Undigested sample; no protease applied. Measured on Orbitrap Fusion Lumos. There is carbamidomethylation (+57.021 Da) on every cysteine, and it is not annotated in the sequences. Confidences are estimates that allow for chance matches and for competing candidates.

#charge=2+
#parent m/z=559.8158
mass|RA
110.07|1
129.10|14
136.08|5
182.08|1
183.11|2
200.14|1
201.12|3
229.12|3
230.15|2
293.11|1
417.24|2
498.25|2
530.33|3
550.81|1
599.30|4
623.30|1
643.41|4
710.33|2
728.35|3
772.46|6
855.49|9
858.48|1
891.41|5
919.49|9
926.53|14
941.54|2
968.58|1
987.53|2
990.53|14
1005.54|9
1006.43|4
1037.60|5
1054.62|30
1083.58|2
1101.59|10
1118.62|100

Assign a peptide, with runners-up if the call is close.
KAM[+15.9949]ELIREL [secure, 99%]

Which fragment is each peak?
417.24 y3+, 530.33 y4+, 643.41 y5+, 772.46 y6+, 919.49 y7+, 990.53 y8+, 200.14 b2+, 858.48 b7+, 987.53 b8+, 855.49 y7-CH4SO+, 926.53 y8-CH4SO+, 183.11 b2-NH3+, 550.81 prec-H2O++, 1118.62 prec+

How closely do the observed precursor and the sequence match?
From the calculated m/z, 559.8155, an error of +0.5 ppm follows.

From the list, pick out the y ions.
y3, y4, y5, y6, y7 and y8.

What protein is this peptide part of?
DNA replication complex GINS protein PSF1 (GINS1, Q14691, Homo sapiens), residues 5 to 13.

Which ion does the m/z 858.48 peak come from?
Identity of m/z 858.48: b7+ - the first 7 residues (KAMELIR), charge 1+.